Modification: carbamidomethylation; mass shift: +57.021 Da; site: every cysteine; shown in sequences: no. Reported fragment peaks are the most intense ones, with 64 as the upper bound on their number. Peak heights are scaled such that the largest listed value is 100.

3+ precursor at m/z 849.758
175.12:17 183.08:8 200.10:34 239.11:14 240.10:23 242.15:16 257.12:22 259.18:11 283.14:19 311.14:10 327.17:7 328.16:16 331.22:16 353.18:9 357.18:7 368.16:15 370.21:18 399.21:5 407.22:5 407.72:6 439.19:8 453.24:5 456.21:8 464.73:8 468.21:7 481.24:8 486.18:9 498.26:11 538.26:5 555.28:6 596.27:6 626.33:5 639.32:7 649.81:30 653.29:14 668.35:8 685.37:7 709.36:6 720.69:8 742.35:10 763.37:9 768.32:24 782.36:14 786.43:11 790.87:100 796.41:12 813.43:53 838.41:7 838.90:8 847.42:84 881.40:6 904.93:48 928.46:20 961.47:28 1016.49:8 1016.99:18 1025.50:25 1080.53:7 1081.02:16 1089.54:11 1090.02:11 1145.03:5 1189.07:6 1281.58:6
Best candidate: AVAQQQIDIPGQPASDDQPAGERR, high
Mods: none
Molecular formula: C105H171N35O39
Explained intensity: 77%
Bond coverage: 15 of 23
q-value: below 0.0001
Species: Streptomyces peucetius
Precursor neutral mass: 2546.252 Da
Order taken from the database: A1-V2, G11-Q12, P13-D16, P19-E22
Peak annotations:
175.12 17 y1
183.08 8 ?
200.10 34 int(AQ)
239.11 14 ?
240.10 23 ?
242.15 16 b3
257.12 22 int(QQ)
259.18 11 ?
283.14 19 int(PGQ)
311.14 10 ?
327.17 7 ?
328.16 16 int(AQQ)
331.22 16 y2
353.18 9 b4-NH3
357.18 7 int(QID)
368.16 15 ?
370.21 18 b4
399.21 5 ?
407.22 5 y7++
407.72 6 y7++ M+1
439.19 8 ?
453.24 5 ?
456.21 8 y8-NH3++
464.73 8 y8++
468.21 7 ?
481.24 8 b5-NH3
486.18 9 int(PASDD)
498.26 11 b5
538.26 5 int(PGQPAS)
555.28 6 ?
596.27 6 ?
626.33 5 b6
639.32 7 ?
649.81 30 y12++
653.29 14 ?
668.35 8 y6-NH3
685.37 7 y6
709.36 6 ?
720.69 8 ?
742.35 10 y14++
763.37 9 ?
768.32 24 ?
782.36 14 y15-NH3++
786.43 11 ?
790.87 100 y15++
796.41 12 y7-NH3
813.43 53 y7
838.41 7 y16-H2O++
838.90 8 y16-NH3++
847.42 84 y16++
881.40 6 ?
904.93 48 y17++
928.46 20 y8
961.47 28 y18++
1016.49 8 y19-H2O++
1016.99 18 y19-NH3++
1025.50 25 y19++
1080.53 7 y20-H2O++
1081.02 16 y20-NH3++
1089.54 11 y20++
1090.02 11 ?
1145.03 5 ?
1189.07 6 y22++
1281.58 6 y12-NH3

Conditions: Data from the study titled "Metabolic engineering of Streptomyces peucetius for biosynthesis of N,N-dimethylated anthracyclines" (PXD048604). Sample organism: Streptomyces peucetius subsp. caesius. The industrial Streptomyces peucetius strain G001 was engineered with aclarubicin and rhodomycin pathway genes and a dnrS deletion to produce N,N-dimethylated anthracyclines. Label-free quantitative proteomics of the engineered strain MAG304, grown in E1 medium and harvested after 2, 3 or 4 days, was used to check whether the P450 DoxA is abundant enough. Cleaved with trypsin. Mass spectrometer Q Exactive HF, fragmentation HCD.